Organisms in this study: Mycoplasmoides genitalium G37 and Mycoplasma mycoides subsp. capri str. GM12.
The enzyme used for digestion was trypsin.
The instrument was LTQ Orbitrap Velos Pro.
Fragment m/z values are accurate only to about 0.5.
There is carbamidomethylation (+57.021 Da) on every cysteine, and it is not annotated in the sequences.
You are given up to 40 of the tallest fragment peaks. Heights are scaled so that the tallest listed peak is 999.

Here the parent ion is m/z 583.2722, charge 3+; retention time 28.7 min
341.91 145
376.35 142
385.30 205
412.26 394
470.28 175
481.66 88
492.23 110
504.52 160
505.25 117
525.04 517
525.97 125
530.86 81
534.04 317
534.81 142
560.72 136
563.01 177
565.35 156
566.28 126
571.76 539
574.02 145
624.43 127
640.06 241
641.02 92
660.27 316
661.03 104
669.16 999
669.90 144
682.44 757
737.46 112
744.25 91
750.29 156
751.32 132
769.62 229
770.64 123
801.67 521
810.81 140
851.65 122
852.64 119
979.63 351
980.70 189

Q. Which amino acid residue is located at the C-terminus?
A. Lysine (K)

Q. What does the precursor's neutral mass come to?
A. Applying (m/z − 1.00728) × 3 yields 1746.795 Da.

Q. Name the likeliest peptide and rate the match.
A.
* (pyro)-QYHPDLNKSPDAHDK 99%

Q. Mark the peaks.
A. 341.91 (y6²⁺); 385.30 (y7²⁺); 412.26 (b3); 470.28 (y4); 492.23 (y13³⁺ or b4-NH3); 525.04 (b9-H2O²⁺); 534.04 (b9²⁺); 563.01 (y10²⁺); 624.43 (b5); 640.06 (b11²⁺); 669.16 (y12²⁺); 682.44 (y6); 737.46 (b6 or y13²⁺); 744.25 (b13²⁺); 769.62 (y7); 770.64 (y7 iso1); 801.67 (b14²⁺); 851.65 (b7); 979.63 (b8); 980.70 (b8 iso1)

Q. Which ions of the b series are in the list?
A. b3, b5, b7, b8, b9, b11, b13 and b14.

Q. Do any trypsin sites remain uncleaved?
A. Number missed: 1, directly after K8.

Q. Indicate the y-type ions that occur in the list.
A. y4, y6, y7, y10 and y12.